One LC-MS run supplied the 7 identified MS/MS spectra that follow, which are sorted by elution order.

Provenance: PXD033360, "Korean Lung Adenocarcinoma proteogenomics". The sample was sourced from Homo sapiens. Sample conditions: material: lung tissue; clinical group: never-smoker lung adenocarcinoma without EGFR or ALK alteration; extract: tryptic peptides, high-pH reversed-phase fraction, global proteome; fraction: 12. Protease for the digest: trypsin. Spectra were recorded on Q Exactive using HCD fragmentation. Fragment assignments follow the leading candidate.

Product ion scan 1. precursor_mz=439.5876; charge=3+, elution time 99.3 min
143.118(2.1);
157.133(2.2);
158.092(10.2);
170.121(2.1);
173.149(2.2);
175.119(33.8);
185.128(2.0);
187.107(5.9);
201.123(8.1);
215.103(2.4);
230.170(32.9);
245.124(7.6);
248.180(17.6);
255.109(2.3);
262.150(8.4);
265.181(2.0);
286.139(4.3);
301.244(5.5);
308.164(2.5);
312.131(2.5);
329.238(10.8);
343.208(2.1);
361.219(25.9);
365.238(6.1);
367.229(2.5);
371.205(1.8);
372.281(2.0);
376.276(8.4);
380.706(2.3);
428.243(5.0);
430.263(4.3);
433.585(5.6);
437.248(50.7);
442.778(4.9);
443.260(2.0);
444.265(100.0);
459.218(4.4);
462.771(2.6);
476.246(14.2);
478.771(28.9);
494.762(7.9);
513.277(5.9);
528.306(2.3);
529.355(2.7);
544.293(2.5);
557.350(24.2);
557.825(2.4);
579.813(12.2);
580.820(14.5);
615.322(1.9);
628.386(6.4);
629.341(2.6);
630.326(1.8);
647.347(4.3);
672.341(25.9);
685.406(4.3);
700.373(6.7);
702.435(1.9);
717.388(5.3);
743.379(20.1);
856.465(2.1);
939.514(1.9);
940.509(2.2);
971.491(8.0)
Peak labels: internal IA-CO 157.133; y1-NH3 158.092; y1 175.119; internal IA 185.128; internal VS 187.107; internal DV 215.103; intact tag 230.170; y2-NH3 245.124; y2 262.150; a1 301.244; y5-NH3²⁺ 308.164; b1 329.238; y3-H2O 343.208; y3 361.219; internal RDV 371.205; y7²⁺ 380.706; y8-H2O²⁺ 428.243; p-H2O³⁺ 433.585; y8²⁺ 437.248; b2 444.265; y4-NH3 459.218; y4 476.246; b7²⁺ 478.771; y9²⁺ 494.762; b8²⁺ 528.306; a3 529.355; b3 557.350; y5-NH3 615.322; b4 628.386; y6-NH3 672.341; b5 685.406; y7-NH3 743.379; y8-NH3 856.465; b7-NH3 939.514; y9-NH3 971.491
Top candidate: (tmt)-VDIAGRDVSR 99%
Modifications: a TMT 6/10/11-plex tag on the N-terminus; Precursor error: -0.1 ppm; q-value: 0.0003; Protein match: Beta-centractin (ACTR1B, P42025); Residues: 183-192

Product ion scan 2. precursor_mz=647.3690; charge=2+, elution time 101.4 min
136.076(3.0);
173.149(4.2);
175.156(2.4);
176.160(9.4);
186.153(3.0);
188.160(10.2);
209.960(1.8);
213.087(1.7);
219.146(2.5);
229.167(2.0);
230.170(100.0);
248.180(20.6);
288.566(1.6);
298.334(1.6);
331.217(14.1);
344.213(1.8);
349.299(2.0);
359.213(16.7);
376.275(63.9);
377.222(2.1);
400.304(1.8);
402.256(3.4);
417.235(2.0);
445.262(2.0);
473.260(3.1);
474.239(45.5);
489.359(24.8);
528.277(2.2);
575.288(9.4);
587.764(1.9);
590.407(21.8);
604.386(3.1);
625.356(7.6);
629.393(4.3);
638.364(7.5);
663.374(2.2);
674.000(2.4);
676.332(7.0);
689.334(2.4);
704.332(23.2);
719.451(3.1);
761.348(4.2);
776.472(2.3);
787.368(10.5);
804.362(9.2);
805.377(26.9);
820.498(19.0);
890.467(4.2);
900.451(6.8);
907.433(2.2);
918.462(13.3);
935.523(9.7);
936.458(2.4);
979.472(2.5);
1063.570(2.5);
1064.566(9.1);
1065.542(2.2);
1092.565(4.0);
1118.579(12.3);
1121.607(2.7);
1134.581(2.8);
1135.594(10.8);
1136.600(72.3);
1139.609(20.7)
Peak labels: intact tag 230.170; a1 331.217; b1 359.213; y1 376.275; b2 474.239; y2 489.359; b3 575.288; y3 590.407; p-H2O²⁺ 638.364; a4 676.332; b4 704.332; y4 719.451; b5-H2O 787.368; b5 805.377; y5 820.498; a6 890.467; b6-H2O 900.451; b6 918.462; y6 935.523
Top candidate: (tmt)-EDTETIK(tmt) 95%
Modifications: a TMT 6/10/11-plex tag on the N-terminus and a TMT 6/10/11-plex tag on K7; Precursor error: +0.4 ppm; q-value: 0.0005

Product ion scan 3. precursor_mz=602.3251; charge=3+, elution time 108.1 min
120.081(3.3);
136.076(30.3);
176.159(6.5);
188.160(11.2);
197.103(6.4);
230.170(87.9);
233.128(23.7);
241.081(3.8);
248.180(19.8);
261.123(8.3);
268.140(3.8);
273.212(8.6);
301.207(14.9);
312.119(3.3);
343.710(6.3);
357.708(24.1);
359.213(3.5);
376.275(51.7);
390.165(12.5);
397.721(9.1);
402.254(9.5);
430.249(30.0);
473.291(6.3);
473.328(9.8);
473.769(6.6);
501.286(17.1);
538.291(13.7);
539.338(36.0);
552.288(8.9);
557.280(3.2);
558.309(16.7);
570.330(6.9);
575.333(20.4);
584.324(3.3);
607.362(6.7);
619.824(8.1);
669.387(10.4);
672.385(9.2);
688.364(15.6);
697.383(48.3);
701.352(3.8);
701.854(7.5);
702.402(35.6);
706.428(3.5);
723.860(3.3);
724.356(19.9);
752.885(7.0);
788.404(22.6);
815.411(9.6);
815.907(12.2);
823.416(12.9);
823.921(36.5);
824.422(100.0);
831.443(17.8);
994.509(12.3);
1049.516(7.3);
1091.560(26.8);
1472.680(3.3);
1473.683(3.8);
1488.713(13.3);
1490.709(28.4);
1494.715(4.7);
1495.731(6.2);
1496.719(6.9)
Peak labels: imm Y 136.076; intact tag 230.170; internal PY-CO 233.128; internal PY 261.123; a1 273.212; b1 301.207; b5²⁺ 357.708; y1 376.275; internal PYE 390.165; b6-NH3²⁺ 397.721; a2 402.254; b2 430.249; a3 473.291; b3 501.286; y2 539.338; b8²⁺ 552.288; b4 558.309; y9²⁺ 688.364; b5-NH3 697.383; y3 702.402; y10²⁺ 752.885; y4 831.443; y5 994.509; y6 1091.560
Top candidate: (tmt)-AEAGRPYEYYK(tmt) 99%
Modifications: a TMT 6/10/11-plex tag on the N-terminus and a TMT 6/10/11-plex tag on K11; Precursor error: -1.5 ppm; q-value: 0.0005; Protein match: Ephrin-B1 (EFNB1, P98172); Residues: 67-77

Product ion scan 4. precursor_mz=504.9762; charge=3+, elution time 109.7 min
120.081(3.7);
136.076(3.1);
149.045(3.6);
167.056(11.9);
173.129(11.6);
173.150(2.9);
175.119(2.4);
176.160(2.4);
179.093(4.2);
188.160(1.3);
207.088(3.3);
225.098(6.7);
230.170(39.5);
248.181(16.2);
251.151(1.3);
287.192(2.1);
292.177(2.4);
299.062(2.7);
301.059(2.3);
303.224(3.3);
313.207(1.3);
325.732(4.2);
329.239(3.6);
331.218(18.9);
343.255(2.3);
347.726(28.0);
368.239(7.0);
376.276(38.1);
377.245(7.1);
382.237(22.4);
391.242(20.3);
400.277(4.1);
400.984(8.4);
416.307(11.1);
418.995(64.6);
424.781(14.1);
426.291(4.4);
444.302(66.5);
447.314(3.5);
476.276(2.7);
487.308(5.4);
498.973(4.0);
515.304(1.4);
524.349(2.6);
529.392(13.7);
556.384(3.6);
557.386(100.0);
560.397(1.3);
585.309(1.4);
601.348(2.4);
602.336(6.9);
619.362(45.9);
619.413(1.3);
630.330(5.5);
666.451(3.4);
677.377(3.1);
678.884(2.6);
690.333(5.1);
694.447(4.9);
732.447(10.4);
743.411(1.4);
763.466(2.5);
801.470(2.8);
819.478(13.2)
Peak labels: internal HS-H2O 207.088; internal HS 225.098; intact tag 230.170; internal IH 251.151; a1 303.224; b1 331.218; b4²⁺ 347.726; y1 376.276; b5-H2O²⁺ 382.237; b5²⁺ 391.242; a2 416.307; b2-H2O 426.291; b2 444.302; y2-H2O 487.308; p-H2O³⁺ 498.973; a3 529.392; b3 557.386; y3-H2O 601.348; y3-NH3 602.336; y3 619.362; a4 666.451; b4 694.447; y4 732.447; b5-H2O 763.466; y5-H2O 801.470; y5 819.478
Top candidate: (tmt)-TIIHSINEK(tmt) 99%
Modifications: a TMT 6/10/11-plex tag on the N-terminus and a TMT 6/10/11-plex tag on K9; Precursor error: -0.6 ppm; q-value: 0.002; Protein match: Integrin beta-6 (ITGB6, P18564); Residues: 692-700

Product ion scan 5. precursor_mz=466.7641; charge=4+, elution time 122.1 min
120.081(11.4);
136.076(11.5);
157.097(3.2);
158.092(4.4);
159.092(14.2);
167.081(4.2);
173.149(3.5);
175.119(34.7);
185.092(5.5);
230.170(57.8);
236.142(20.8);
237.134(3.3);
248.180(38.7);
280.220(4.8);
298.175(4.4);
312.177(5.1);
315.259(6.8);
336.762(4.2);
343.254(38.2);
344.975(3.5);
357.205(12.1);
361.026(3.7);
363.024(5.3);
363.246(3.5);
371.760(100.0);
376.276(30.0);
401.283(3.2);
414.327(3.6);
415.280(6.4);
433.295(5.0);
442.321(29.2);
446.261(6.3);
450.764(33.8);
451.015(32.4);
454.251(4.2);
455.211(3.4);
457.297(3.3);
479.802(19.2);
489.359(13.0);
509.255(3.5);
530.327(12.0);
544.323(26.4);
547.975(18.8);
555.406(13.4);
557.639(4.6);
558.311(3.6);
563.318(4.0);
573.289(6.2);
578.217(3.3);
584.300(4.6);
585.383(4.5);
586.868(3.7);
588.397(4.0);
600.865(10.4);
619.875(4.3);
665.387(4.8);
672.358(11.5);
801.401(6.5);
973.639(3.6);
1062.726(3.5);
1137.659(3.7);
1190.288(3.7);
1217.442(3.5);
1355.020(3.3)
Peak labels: y1-NH3 158.092; y1 175.119; intact tag 230.170; b3²⁺ 415.280; p-CH4SO⁴⁺ 450.764; p-CH4SO⁴⁺ M+1 451.015; b4²⁺ 479.802; b5²⁺ 544.323; b6²⁺ 600.865; b7²⁺ 665.387
Top candidate: (tmt)-K(tmt)LEEELEGM(ox)RR 85%; else (tmt)-IVLQNGAHEVFNHR with an M+1 precursor 5%
Modifications: a TMT 6/10/11-plex tag on the N-terminus, a TMT 6/10/11-plex tag on K1 and oxidation on M9; Precursor error: -0.9 ppm; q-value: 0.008; Protein match: Desmoplakin (DSP, P15924); Residues: 1593-1603

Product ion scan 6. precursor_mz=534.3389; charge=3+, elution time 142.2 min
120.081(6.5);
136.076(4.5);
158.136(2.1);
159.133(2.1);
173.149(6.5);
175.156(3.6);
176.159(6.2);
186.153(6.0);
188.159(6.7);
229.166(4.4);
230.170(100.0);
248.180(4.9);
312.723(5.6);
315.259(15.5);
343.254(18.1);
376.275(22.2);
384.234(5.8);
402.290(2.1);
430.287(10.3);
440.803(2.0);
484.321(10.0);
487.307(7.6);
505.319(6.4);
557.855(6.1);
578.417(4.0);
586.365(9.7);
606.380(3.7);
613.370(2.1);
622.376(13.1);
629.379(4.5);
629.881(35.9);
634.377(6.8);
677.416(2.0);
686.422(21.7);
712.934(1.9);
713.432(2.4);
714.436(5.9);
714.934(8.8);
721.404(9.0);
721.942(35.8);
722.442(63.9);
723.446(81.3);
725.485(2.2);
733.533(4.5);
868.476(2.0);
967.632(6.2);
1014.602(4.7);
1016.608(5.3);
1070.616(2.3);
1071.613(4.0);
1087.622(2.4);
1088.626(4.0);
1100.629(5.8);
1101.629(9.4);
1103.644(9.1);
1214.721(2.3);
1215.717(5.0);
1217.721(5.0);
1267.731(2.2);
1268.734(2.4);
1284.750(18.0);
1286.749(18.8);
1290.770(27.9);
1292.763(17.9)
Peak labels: imm F 120.081; intact tag 230.170; a1 315.259; b1 343.254; y1 376.275; a2 402.290; b2 430.287; y3²⁺ 440.803; y4²⁺ 484.321; b3 487.307; y5²⁺ 557.855; y6²⁺ 586.365; a4 606.380; b7²⁺ 613.370; y7²⁺ 629.881; b4 634.377; b5 721.404; y2 733.533; b6 868.476; y4 967.632
Top candidate: (tmt)-LSGFSFK(tmt)K(tmt) 99%
Modifications: a TMT 6/10/11-plex tag on the N-terminus, a TMT 6/10/11-plex tag on K7 and a TMT 6/10/11-plex tag on K8; Precursor error: -0.5 ppm; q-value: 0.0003; Protein match: Myristoylated alanine-rich C-kinase substrate (MARCKS, P29966); Residues: 166-173

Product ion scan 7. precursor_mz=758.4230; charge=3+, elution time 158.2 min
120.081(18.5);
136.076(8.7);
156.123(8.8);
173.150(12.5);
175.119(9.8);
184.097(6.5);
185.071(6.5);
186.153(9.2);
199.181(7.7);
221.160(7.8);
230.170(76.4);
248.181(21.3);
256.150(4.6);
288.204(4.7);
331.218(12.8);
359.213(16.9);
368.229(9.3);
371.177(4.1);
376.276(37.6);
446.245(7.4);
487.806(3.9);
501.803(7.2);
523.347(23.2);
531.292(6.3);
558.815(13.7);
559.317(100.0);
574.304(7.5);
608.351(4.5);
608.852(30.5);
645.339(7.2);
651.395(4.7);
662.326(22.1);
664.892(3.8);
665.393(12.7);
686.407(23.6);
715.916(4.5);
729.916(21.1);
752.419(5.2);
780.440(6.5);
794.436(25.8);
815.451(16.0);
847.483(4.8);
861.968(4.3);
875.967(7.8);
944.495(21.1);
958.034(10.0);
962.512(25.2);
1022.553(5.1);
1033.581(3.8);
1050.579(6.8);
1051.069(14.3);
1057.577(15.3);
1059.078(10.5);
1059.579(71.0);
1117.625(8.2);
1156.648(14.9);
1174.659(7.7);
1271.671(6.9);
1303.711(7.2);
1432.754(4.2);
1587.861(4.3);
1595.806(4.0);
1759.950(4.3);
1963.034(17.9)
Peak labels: imm F 120.081; imm Y 136.076; intact tag 230.170; a1 331.218; b1 359.213; y1 376.276; b2 446.245; b5²⁺ 501.803; y2 523.347; b6²⁺ 559.317; b3 574.304; b7²⁺ 608.852; b4 645.339; b8²⁺ 665.393; y3 686.407; b9²⁺ 729.916; p-H2O³⁺ 752.419; b10²⁺ 794.436; y4 815.451; b11²⁺ 875.967; y5 944.495; y12²⁺ 958.034; y6 1057.577; b6 1117.625; y7 1156.648; y8 1271.671; b10 1587.861
Top candidate: (tmt)-ESQAK(tmt)DVIEEYFK(tmt) 99%
Modifications: a TMT 6/10/11-plex tag on the N-terminus, a TMT 6/10/11-plex tag on K5 and a TMT 6/10/11-plex tag on K13; Precursor error: -3.9 ppm; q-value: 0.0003; Protein match: Small ribosomal subunit protein eS12 (RPS12, P25398); Residues: 117-129